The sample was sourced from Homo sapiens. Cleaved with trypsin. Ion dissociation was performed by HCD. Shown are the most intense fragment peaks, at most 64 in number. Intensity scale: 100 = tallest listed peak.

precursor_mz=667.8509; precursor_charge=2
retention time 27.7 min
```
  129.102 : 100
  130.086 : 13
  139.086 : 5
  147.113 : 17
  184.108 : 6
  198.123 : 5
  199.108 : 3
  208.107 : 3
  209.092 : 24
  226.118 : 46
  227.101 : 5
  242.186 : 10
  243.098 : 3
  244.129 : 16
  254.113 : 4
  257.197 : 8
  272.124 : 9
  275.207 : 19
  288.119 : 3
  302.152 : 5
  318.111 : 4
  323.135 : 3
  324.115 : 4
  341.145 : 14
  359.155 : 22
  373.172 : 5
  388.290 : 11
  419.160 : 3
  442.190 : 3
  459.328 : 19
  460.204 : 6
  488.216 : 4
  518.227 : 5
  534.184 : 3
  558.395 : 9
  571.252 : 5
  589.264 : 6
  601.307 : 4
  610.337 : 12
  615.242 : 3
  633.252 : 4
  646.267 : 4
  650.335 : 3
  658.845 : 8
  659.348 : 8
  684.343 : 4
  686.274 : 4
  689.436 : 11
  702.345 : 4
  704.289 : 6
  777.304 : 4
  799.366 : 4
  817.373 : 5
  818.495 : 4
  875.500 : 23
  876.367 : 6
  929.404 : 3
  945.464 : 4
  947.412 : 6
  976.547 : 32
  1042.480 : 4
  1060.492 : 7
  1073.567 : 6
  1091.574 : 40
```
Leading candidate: DKDTGEMVALKK (0.99)
PTMs: none
Theoretical neutral mass: 1333.6912 Da
Matched intensity: 78%
Bonds covered: 10 of 11
From protein: Cyclin-dependent kinase 13 (CDK13, Q14004)
Residues: 724-735
Organism: Homo sapiens
Order taken from the database: G5-E6
What each peak is:
- 129.102: y1-H2O
- 226.118: b2-H2O
- 1091.574: y10
- 976.547: y9
- 875.500: y8
- 359.155: b3
- 275.207: y2
- 459.328: y4
- 147.113: y1
- 244.129: b2
- 341.145: b3-H2O
- 130.086: y1-NH3
- 610.337: y11++
- 388.290: y3
- 689.436: y6
- 242.186: internal-LK
- 558.395: y5
- 659.348: prec-H2O++ M+1
- 257.197: y2-H2O
- 658.845: prec-H2O++
- 1060.492: b10
- 1073.567: y10-H2O
- 947.412: b9
- 876.367: b8
- 460.204: b4
- 302.152: internal-MVA
- 227.101: b2-NH3
- 318.111: internal-GEM
- 646.267: b6
- 777.304: b7
- 1042.480: b10-H2O
- 442.190: b4-H2O
- 419.160: internal-TGEM
- 929.404: b9-H2O
- 288.119: internal-TGE